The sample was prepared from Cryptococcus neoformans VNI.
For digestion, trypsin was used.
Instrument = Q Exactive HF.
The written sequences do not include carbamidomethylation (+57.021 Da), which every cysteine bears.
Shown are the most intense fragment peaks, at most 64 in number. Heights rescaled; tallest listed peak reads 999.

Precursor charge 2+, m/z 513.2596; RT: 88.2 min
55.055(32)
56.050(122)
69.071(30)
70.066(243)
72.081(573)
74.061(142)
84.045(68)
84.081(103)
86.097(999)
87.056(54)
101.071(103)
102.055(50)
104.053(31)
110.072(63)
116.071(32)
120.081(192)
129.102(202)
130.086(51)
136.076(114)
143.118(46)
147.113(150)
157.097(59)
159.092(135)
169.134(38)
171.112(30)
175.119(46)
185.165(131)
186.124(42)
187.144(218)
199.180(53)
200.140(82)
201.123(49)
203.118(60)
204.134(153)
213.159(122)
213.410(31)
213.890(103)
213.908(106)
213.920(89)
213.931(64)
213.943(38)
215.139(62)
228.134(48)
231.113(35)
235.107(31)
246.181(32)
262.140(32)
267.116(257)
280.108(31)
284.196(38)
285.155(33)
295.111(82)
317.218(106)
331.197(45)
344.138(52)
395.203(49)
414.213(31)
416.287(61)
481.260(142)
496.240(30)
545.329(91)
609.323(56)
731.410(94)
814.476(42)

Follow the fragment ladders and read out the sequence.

The precursor is at m/z 513.2596, its charge is 2+, and its neutral mass is 1024.505 Da.

The y-ion series, read from the C-terminus, with a start of 19.018 (water plus a proton):
y1 147.113: +128.095 = K
y2 204.134: +57.021 = G
y3 317.218: +113.084 = L/I
y4 416.287: +99.069 = V
y5 545.329: +129.042 = E
y6 731.410: +186.081 = W
Between the last y ion and the whole peptide (MH+): 294.10 = a gap that could be F + M(+15.99), or M + Y

These steps get as far as <gap 294.10>WEVLGK, leaving the gaps open. I and L are not distinguished.

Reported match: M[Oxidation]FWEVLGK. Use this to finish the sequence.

- M[Oxidation]F: calculated 294.104, observed 294.10
Total: 1024.505 Da calculated, 1024.505 Da from the precursor.

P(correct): 99%
Peak assignments: imm(V) (72.081), imm(E-18) (84.045), imm(K-17) (84.081), imm(L/I) (86.097), imm(E) (102.055), imm(M) (104.053), imm(F) (120.081), y1-18 (129.102), y1-17 (130.086), internal LG-28 (143.118), y1 (147.113), imm(W) (159.092), internal LG (171.112), internal VL-28 (185.165), y2-18 (186.124), y2 (204.134), internal VL (213.159), b2-64 (231.113), a2 (267.116), b2 (295.111), y3 (317.218), y4 (416.287), prec-64^2 (481.260), y5 (545.329), y6 (731.410)